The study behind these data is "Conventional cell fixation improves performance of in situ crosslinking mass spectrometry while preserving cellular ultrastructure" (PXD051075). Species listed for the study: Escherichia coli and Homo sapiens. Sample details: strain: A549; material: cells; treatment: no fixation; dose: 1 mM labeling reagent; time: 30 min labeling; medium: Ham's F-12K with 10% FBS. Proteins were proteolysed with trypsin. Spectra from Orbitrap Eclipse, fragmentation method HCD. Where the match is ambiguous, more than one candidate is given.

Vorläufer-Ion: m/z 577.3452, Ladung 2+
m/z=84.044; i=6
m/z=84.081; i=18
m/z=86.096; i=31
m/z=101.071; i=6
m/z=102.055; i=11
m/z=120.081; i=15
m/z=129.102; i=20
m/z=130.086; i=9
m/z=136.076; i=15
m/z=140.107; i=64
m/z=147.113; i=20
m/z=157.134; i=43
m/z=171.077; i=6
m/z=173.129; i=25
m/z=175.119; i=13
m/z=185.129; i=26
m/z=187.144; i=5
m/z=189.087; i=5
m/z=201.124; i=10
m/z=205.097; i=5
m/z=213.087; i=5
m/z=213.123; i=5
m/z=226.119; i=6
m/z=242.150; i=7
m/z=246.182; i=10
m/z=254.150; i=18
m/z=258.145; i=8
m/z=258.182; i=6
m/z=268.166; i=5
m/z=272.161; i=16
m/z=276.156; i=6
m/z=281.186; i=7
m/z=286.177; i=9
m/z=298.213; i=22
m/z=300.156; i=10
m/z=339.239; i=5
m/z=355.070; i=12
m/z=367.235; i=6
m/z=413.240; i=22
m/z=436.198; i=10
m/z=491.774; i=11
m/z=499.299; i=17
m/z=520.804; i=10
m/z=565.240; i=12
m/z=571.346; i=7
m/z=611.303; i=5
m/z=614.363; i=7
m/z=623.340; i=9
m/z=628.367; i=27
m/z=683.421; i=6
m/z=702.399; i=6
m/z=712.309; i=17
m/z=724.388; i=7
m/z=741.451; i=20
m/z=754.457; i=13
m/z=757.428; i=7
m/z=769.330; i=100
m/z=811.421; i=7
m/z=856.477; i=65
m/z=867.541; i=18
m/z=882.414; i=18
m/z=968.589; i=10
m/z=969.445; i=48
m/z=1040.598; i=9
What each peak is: {"147.113": "y1", "246.182": "y2", "571.346": "y5", "286.177": "y5++", "628.367": "y6", "741.451": "y7", "856.477": "y8", "1040.598": "y9", "520.804": "y9++", "298.213": "b2", "413.240": "b3", "129.102": "y1-H2O", "130.086": "y1-NH3", "281.186": "b2-NH3", "268.166": "internal-IGP", "84.044": "imm. E-H2O", "84.081": "imm. K-NH3", "86.096": "imm. L/I", "102.055": "imm. E"}
Assignment: LK(+56.03)DIGPEVVK
Confidence: fairly high, 90%
Calculated mass: 1152.6754 Da; Precursor error: +0.4 ppm; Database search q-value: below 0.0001; From protein: Peroxisomal multifunctional enzyme type 2 (HSD17B4, P51659); Residues: 635-644; Organism: Homo sapiens; Observed mass: 1152.676 Da; Stretches of unproven order: P6-V8